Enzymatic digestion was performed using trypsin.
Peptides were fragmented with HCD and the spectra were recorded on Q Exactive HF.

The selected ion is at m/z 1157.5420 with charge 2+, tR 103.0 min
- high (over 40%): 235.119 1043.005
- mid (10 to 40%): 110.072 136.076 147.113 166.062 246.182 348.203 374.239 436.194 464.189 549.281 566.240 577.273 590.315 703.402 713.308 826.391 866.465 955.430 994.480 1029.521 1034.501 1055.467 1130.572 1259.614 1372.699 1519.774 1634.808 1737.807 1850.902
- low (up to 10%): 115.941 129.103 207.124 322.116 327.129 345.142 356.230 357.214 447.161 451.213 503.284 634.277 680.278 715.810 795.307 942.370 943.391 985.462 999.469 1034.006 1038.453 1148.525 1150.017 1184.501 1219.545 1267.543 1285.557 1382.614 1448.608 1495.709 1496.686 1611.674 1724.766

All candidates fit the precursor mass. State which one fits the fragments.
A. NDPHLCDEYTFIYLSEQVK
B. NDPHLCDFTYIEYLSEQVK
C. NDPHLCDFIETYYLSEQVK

Choice C (NDPHLCDFIETYYLSEQVK). Count of matched b and y ions: 21 for A, 23 for B and 29 for C.

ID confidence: firm, 99%
Fragment matches: y1 +K = 147.113; y2 +V = 246.182; y3 +Q = 374.239; y4 +E = 503.284; y5 +S = 590.315; y6 +L = 703.402; y7 +Y = 866.465; y8 +Y = 1029.521; y9 +T = 1130.572; y10 +E = 1259.614; y11 +I = 1372.699; y12 +F = 1519.774; y13 +D = 1634.808; y14 +C = 1737.807; y15 +L = 1850.902; y16^2 +H = 994.480; y17^2 +P = 1043.005; b3 +NDP = 327.129; b4 +H = 464.189; b5 +L = 577.273; b6 +C = 680.278; b7 +D = 795.307; b8 +F = 942.370; b9 +I = 1055.467; b10 +E = 1184.501; b11 +T = 1285.557; b12 +Y = 1448.608; b13 +Y = 1611.674; b14 +L = 1724.766; y1-H2O = 129.103; y3-H2O = 356.230; y3-NH3 = 357.214; y16-H2O^2 = 985.462; y17-H2O^2 = 1034.006; y17-NH3^2 = 1034.501; b4-NH3 = 447.161; b9-NH3 = 1038.453; b11-H2O = 1267.543; b11-H2O^2 = 634.277; b12-H2O^2 = 715.810; a4 = 436.194; a5 = 549.281; prec-H2O^2 = 1148.525; PH-CO internal = 207.124; PH internal = 235.119; SEQ internal = 345.142; PHL internal = 348.203; PHLC internal = 451.213; PHLCD internal = 566.240; PHLCDF internal = 713.308; immonium H = 110.072; immonium Y = 136.076